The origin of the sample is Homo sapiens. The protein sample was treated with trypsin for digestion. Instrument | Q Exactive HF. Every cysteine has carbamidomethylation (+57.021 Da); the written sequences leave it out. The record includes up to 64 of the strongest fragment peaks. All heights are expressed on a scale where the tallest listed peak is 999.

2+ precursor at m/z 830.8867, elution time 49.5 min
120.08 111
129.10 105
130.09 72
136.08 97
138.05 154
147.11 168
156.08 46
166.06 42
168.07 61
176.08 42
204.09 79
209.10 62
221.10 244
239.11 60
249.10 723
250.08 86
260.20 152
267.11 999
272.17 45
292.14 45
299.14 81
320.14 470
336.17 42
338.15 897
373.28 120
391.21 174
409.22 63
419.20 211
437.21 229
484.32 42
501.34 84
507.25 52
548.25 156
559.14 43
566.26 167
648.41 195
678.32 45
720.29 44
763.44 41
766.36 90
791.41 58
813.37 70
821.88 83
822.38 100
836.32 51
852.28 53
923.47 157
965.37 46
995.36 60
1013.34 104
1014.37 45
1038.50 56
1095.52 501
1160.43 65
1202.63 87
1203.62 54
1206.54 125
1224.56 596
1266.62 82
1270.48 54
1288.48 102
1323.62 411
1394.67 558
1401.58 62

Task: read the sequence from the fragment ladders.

Since the precursor at m/z 830.8867 has charge 2+, its neutral mass is 1659.759 Da.

Beginning at water plus a proton (19.018), read the y ions from the C-terminus:
y1 147.11: +128.09 = K
y2 260.20: +113.09 = L/I
y3 373.28: +113.08 = L/I
y4 501.34: +128.06 = Q
y5 648.41: +147.07 = F
y6 763.44: +115.03 = D
y7 923.47: +160.03 = C(+57.02)
y8 1038.50: +115.03 = D
y9 1095.52: +57.02 = G
y10 1224.56: +129.04 = E
y11 1323.62: +99.06 = V
y12 1394.67: +71.05 = A
Last y -> MH+ (whole peptide): 266.10 = a gap that fits E + H (order open)

With a proton (1.007) as the starting point, the b ladder from the N-terminus reads:
b2 267.11: +266.10 = a gap that fits E + H (order open)
b3 338.15: +71.04 = A
b4 437.21: +99.06 = V
b5 566.26: +129.05 = E
b? 1160.43: +594.17 = an unresolved gap
b? 1288.48: +128.05 = Q
b? 1401.58: +113.10 = L/I
Between the last b ion and the whole peptide (MH+ - H2O): 241.18 = a gap that fits K + L/I (order open)

Partial sequence: <266.10>AVEGDCDFQLLK. Read L as L or I.

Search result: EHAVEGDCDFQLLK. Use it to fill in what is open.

- EH: calculated 266.102, observed 266.10
Whole peptide: calculated 1659.756 Da, measured 1659.759.

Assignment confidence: 0.99
Interpreted peaks:
- 147.11: y1+
- 260.20: y2+
- 373.28: y3+
- 501.34: y4+
- 648.41: y5+
- 763.44: y6+
- 923.47: y7+
- 1038.50: y8+
- 1095.52: y9+
- 1224.56: y10+
- 1323.62: y11+
- 1394.67: y12+
- 766.36: y13++
- 267.11: b2+
- 338.15: b3+
- 437.21: b4+
- 566.26: b5+
- 1160.43: b10+
- 1288.48: b11+
- 1401.58: b12+
- 129.10: y1-H2O+
- 130.09: y1-NH3+
- 484.32: y4-NH3+
- 1206.54: y10-H2O+
- 249.10: b2-H2O+
- 320.14: b3-H2O+
- 419.20: b4-H2O+
- 548.25: b5-H2O+
- 720.29: b7-H2O+
- 995.36: b9-H2O+
- 1270.48: b11-H2O+
- 239.11: a2+
- 409.22: a4+
- 821.88: parent-H2O++
- 822.38: parent-NH3++
- 209.10: HA internal
- 120.08: imm. F